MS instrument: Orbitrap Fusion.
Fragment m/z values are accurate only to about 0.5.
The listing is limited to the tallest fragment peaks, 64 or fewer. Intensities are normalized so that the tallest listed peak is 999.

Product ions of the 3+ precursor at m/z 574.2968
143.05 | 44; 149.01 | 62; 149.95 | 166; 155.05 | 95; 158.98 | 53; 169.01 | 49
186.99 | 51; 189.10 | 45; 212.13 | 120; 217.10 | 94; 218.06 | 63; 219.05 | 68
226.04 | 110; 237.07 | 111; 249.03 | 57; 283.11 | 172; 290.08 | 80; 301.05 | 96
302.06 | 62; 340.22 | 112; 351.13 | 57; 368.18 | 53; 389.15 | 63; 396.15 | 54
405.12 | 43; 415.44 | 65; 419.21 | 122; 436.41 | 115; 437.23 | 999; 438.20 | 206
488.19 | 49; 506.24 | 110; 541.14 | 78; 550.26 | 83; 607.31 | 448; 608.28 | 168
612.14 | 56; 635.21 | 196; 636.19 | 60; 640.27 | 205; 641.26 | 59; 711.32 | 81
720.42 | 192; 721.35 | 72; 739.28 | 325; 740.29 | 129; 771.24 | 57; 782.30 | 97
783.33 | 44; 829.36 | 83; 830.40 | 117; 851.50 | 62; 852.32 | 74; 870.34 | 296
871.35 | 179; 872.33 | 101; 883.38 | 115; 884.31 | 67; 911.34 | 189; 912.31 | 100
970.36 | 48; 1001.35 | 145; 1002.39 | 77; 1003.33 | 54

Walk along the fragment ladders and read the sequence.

Charge 3+ and m/z 574.2968 put the neutral mass of the precursor at 1719.869 Da.

y series read C-terminus first; origin at water plus a proton (19.018):
y 155.05: +136.03 = an unresolved gap
y 212.13: +57.08 = G
y 283.11: +70.98 = A
y 340.22: +57.11 = G
y 437.23: +97.01 = P
y 550.26: +113.03 = L/I
y 607.31: +57.05 = G
y 720.42: +113.11 = L/I
y 851.50: +131.08 = M
Step from the final y ion to the whole peptide (MH+): 869.38 = an unresolved gap

b series, N-terminal end first, starting from the mass of a proton (1.007):
b 541.14: +540.13 = an unresolved gap
b 640.27: +99.13 = V
b 739.28: +99.01 = V
b 870.34: +131.06 = M
b 1001.35: +131.01 = M

From these steps alone: (540.13 Da)VVMMLGLPGAG(136.03 Da). Mass does not tell L from I, so L stands for either.

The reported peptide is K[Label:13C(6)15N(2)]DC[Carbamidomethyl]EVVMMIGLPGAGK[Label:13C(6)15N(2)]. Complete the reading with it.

Gap 540.13 -> K[Label:13C(6)15N(2)]DC[Carbamidomethyl]E (540.209)
Gap 136.03 -> K[Label:13C(6)15N(2)] (136.109)
The whole peptide comes to 1719.869 Da, against 1719.869 measured.

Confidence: high, 99%
Interpreted peaks:
  155.05 y1
  212.13 y2
  219.05 y5++
  283.11 y3
  340.22 y4
  419.21 y5-H2O
  437.23 y5
  438.20 y5 13C
  541.14 b4
  550.26 y6
  607.31 y7
  608.28 y7 13C
  640.27 b5
  641.26 b5 13C
  720.42 y8
  739.28 b6
  740.29 b6 13C
  851.50 y9
  852.32 b7-H2O
  870.34 b7
  871.35 b7 13C
  1001.35 b8
  1002.39 b8 13C